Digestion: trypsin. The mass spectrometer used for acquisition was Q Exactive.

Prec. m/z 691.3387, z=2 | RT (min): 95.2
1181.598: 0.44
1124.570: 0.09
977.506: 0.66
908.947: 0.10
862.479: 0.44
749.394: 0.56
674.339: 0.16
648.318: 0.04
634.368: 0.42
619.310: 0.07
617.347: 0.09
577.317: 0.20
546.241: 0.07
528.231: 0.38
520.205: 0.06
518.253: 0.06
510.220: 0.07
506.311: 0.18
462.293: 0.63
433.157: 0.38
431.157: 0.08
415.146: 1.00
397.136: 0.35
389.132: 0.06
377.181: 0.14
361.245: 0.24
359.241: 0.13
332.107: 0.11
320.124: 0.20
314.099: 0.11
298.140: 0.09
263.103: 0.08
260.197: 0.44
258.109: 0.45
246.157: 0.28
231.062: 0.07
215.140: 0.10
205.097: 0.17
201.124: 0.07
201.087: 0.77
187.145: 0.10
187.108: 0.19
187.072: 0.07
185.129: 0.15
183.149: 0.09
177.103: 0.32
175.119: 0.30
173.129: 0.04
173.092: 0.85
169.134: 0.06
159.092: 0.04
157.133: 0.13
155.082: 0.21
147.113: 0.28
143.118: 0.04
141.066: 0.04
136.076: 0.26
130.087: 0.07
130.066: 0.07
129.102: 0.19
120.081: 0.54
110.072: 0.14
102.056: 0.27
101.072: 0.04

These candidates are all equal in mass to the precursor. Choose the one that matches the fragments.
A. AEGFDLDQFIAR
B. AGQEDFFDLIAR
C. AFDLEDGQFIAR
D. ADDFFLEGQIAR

A

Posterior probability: 99%
Fragment annotation:
101.072 imm(Q)
102.056 imm(E)
120.081 imm(F)
157.133 internal IA-28
173.092 a2
175.119 y1
177.103 internal GF-28
185.129 internal IA
187.072 internal EG
201.087 b2
205.097 internal GF
246.157 y2
258.109 b3
263.103 internal FD
320.124 internal GFD
359.241 y3
506.311 y4
520.205 b5
617.347 y5-17
634.368 y5
749.394 y6
862.479 y7
977.506 y8
1124.570 y9
1181.598 y10